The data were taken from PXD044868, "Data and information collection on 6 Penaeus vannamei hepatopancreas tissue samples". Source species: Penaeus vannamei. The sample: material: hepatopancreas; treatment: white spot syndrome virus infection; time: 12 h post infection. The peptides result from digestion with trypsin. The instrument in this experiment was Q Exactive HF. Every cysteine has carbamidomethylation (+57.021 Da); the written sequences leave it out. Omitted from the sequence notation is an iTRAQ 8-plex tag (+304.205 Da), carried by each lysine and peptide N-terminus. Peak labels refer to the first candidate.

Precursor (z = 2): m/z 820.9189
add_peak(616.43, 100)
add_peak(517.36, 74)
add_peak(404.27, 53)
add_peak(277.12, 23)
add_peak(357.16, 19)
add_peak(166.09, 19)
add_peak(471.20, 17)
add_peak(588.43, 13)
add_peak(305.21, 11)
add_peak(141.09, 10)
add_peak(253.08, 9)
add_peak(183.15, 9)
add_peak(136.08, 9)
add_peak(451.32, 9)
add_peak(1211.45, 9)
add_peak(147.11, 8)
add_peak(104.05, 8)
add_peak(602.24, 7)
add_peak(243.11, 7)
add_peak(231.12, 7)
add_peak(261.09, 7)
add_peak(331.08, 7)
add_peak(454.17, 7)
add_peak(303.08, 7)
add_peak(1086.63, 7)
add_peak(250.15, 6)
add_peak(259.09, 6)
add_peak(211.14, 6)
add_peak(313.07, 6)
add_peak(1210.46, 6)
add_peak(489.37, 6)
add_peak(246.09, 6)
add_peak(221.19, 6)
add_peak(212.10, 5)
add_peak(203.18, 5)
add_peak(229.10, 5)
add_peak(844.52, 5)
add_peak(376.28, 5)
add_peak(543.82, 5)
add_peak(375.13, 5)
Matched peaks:
- imm(M), 104.05
- y(1), 166.09
- int PM, 229.10
- int QN, 243.11
- int EE, 259.09
- int ME, 261.09
- y(2)-H2O, 277.12
- int NME, 375.13
- a(1), 376.28
- b(1), 404.27
- int PMQN, 471.20
- a(2), 489.37
- b(2), 517.36
- a(3), 588.43
- int PMQNM, 602.24
- b(3), 616.43
- b(5), 844.52
- b(7), 1086.63
Top hit: VLVPMQNMEEF (0.99)
Theoretical neutral mass: 1639.8257 Da; Matched intensity: 68%; Cleavages seen: 6 of 10; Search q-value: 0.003; Source protein: Endothelin-converting enzyme 1 (C7M84_021305, A0A3R7LPK0); Peptide ends: one end was not made by the enzyme; Residues the ladder does not order: P4-M5, Q6-N7, M8-E10